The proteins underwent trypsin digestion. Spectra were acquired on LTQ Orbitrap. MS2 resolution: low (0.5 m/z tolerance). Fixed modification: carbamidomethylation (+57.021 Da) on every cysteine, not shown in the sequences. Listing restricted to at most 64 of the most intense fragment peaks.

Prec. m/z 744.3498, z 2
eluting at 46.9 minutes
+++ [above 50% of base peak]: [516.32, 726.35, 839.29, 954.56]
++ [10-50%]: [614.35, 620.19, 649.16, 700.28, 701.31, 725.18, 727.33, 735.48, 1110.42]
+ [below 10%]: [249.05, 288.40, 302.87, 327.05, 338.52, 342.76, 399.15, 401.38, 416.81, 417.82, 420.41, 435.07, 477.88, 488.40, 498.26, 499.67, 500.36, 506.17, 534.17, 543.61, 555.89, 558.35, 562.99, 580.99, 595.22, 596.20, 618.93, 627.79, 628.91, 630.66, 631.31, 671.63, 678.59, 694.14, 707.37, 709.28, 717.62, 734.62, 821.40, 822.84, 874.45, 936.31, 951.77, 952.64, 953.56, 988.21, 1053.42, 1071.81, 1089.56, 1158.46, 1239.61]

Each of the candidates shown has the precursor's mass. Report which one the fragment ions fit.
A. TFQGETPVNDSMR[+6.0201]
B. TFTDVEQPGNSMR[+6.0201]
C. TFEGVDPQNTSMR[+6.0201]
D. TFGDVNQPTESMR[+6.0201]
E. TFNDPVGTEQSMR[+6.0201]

Answer: C, TFEGVDPQNTSMR[+6.0201].

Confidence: 99%
Peaks accounted for:
399.15	y3
500.36	y4
614.35	y5
839.29	y7
954.56	y8
1053.42	y9
1110.42	y10
555.89	y10(2+)
1239.61	y11
620.19	y11(2+)
249.05	b2
435.07	b4
534.17	b5
649.16	b6
874.45	b8
1089.56	b10
596.20	y5-H2O
725.18	y6-NH3
821.40	y7-H2O
936.31	y8-H2O
516.32	b5-H2O
631.31	b6-H2O
1158.46	b11-H2O
506.17	a5
735.48	parent-H2O(2+)